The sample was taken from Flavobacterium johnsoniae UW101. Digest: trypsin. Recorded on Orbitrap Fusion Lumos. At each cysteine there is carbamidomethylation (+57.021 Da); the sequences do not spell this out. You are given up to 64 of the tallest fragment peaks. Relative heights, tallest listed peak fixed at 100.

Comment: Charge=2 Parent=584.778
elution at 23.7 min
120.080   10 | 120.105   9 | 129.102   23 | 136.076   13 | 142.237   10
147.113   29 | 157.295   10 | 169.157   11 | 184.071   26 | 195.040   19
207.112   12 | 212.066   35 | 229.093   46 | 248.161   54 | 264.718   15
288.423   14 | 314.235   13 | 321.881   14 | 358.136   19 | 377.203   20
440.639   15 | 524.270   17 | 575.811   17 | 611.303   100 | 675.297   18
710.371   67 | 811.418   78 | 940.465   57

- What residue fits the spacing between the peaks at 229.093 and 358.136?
  Gap 129.043: glutamate (E), residue mass 129.043.

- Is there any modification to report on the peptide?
  Negative.

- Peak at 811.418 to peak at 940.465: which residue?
  Difference 129.047, in line with glutamate (E) (residue mass 129.043).

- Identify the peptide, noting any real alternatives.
  NNETVSFETK
Confidence: 99%

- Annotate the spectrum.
  147.113: y1 | 248.161: y2 | 377.203: y3 | 524.270: y4 | 611.303: y5 | 710.371: y6 | 811.418: y7 | 940.465: y8 | 229.093: b2 | 358.136: b3 | 129.102: y1-H2O | 212.066: b2-NH3 | 120.080: immonium F